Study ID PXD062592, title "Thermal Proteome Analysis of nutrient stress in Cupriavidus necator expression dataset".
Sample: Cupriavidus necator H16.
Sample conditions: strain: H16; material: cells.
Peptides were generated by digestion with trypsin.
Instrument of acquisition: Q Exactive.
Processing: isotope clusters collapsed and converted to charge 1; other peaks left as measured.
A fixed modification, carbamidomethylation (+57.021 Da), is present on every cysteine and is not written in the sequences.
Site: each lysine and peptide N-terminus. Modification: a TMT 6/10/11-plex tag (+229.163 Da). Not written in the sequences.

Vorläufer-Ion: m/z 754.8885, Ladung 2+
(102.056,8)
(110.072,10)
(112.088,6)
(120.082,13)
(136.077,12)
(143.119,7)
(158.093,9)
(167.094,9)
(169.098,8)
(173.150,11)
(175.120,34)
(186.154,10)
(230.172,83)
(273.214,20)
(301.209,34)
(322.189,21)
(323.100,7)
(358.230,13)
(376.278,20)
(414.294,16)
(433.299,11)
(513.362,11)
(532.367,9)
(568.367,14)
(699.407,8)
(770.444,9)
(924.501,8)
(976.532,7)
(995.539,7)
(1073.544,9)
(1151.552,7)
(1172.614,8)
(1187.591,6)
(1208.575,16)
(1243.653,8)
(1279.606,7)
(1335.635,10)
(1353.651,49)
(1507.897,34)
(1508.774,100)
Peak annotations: 175.120 [y1 +R]; 322.189 [y2 +F]; 1151.552 [y10]; 1208.575 [y11 +G]; 301.209 [b1 +A]; 358.230 [b2 +G]; 568.367 [b4 +PL]; 699.407 [b5 +M]; 770.444 [b6 +A]; 1187.591 [b10]; 158.093 [y1-NH3]; 273.214 [a1]; 1508.774 [precursor]; 102.056 [immonium E]; 112.088 [immonium R-NH3]; 120.082 [immonium F]; 230.172 [intact tag]
Possible sequences:
  AGPLMASSNEFR | 99%
Mods: only the fixed ones | Formula: C62[13C]4H106N17[15N]O20S | Calculated mass: 1507.7656 Da | Protein: Amidohydrolase (hipO, Q0K6J8) | Residues: 176-187 | Protein's organism: Cupriavidus necator | Measured neutral mass: 1507.762 Da | Order not fixed by the main ion series: P3-L4, S7-E10